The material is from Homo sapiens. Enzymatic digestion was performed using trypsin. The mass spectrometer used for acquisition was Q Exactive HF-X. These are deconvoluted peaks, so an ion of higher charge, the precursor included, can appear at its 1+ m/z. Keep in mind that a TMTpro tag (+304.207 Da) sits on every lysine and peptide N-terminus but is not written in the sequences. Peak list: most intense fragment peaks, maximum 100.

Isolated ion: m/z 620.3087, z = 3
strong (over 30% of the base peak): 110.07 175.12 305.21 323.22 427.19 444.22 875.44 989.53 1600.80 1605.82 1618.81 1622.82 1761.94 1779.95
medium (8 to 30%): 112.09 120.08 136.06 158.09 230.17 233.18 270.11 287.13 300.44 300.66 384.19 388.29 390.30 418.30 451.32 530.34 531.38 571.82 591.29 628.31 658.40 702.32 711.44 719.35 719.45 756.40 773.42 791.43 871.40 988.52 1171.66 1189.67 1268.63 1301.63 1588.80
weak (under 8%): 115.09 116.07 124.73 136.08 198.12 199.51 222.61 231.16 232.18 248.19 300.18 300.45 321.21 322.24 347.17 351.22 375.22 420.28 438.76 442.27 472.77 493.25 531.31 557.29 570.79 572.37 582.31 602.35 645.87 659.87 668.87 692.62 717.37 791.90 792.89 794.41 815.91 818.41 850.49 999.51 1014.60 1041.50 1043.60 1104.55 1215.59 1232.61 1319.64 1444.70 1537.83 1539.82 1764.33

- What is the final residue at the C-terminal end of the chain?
  Arginine (R).

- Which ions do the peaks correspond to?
  y1 +R: 175.12
y3 +GD: 347.17
y4 +P: 444.22
y4++: 222.61
y5 +F: 591.29
y6 +Q: 719.35
y7 +V: 818.41
y8 +G: 875.44
y9 +L: 988.52
b1++ +R: 231.16
b2 +S(ph): 628.31
b4 +QD: 871.40
b6 +LG: 1041.50
b7++ +V: 570.79
b8 +Q: 1268.63
y1-NH3: 158.09
y4-NH3: 427.19
y6-NH3: 702.32
b2-H3PO4: 530.34
b3-H3PO4: 658.40
b4-H3PO4: 773.42
PGD internal: 270.11
immonium R-NH3: 112.09
immonium F: 120.08
intact tag: 305.21

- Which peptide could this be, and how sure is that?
  RS(ph)QDLGVQFPGDR
Conf.: 99%
Could also be: n/a

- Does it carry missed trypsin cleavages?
  1 missed: after R1.

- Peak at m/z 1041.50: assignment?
  For m/z 1041.50, the assignment is b6: the first 6 residues (RSQDLG), charge 1+.